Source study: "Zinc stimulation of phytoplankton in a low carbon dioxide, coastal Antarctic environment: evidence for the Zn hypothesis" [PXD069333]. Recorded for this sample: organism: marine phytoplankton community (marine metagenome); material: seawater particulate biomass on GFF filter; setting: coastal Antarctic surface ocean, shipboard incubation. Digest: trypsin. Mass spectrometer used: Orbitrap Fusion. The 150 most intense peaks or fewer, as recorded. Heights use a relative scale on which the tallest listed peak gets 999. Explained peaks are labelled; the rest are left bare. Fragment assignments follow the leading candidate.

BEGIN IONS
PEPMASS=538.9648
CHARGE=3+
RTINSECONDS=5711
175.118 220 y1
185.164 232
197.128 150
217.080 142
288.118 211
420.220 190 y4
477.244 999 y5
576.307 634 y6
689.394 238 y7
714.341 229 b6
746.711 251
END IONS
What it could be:
* KNQVDELVLVGGSTR [possible]
* KNQVDEIVLVGGSTR [possible]